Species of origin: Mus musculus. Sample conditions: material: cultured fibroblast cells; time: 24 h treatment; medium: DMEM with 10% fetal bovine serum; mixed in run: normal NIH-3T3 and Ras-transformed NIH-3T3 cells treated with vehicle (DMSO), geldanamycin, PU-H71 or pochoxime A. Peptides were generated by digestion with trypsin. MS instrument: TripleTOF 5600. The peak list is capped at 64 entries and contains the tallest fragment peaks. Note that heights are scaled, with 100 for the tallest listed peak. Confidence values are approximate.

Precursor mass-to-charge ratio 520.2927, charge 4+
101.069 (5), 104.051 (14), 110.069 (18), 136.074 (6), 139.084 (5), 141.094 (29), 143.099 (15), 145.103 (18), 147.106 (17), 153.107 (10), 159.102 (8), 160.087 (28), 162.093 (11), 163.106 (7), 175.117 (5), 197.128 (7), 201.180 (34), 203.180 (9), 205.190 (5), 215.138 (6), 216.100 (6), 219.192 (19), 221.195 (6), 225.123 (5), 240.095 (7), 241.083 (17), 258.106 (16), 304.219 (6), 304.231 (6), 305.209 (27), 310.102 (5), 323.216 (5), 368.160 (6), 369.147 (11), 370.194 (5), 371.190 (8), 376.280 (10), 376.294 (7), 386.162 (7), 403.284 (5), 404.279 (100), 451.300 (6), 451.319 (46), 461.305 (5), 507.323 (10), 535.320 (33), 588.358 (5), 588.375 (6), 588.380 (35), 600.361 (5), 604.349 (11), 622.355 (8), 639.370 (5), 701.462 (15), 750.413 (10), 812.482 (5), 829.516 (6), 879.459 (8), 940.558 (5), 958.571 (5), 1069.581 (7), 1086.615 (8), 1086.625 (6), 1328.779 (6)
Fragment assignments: 451.319 is y1, 588.375 is y2, 701.462 is y3, 829.516 is y4, 958.571 is y5, 1086.625 is y6, 600.361 is y7++, 404.279 is b1, 535.320 is b2, 622.355 is b3, 750.413 is b4, 879.459 is b5, 812.482 is y4-NH3, 940.558 is y5-H2O, 1069.581 is y6-NH3, 604.349 is b3-H2O, 376.280 is a1, 507.323 is a2, 216.100 is internal SQ, 371.190 is internal QEI, 104.051 is immonium M, 110.069 is immonium H
Call: [iTRAQ8plex]-VMSQEIQEQLHK[iTRAQ8plex] (99%)
Formula: C76[13C]14H152N24[15N]2O27S
Monoisotopic mass: 2077.1451 Da
Matched intensity: 43%
Bond coverage: 11 of 11
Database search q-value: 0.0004
Organism: Mus musculus
Observed mass: 2077.142 Da